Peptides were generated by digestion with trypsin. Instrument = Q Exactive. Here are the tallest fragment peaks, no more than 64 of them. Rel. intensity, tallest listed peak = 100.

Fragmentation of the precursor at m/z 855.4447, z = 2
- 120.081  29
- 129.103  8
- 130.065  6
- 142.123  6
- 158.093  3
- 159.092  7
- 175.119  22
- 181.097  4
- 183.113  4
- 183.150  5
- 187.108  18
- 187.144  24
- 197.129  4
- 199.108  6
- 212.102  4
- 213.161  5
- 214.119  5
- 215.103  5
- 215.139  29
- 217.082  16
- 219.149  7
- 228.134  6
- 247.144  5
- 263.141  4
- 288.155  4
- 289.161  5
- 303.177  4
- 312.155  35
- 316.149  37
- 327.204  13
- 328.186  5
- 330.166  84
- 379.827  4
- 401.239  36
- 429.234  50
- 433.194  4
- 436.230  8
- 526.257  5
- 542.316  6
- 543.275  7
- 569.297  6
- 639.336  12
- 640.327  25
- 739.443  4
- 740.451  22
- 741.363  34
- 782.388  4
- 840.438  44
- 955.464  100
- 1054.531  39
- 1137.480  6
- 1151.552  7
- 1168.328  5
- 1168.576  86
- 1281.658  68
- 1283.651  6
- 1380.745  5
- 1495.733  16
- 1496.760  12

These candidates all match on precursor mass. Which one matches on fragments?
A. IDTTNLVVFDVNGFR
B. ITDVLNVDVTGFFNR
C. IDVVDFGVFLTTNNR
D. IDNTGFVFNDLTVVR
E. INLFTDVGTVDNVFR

B
b and y ions matched to peaks: 3 for A, 14 for B, 4 for C, 1 for D and 2 for E.

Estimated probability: 99%
Annotated peaks: 955.464 y8 | 1168.576 y10 | 330.166 b3 | 1281.658 y11 | 429.234 b4 | 840.438 y7 | 1054.531 y9 | 316.149 int TDV | 401.239 a4 | 312.155 b3-H2O | 741.363 y6 | 215.139 b2 | 120.081 immonium F | 640.327 y5 | 187.144 a2 | 175.119 y1 | 187.108 int DV-CO | 217.082 int TD | 327.204 int VLN | 639.336 b6-NH3 | 436.230 y3 | 1151.552 y10-NH3 | 542.316 b5 | 228.134 int LN | 215.103 int DV | 214.119 int NV | 213.161 int VL | 328.186 int DVL | 289.161 y2 | 197.129 b2-H2O | 158.093 y1-NH3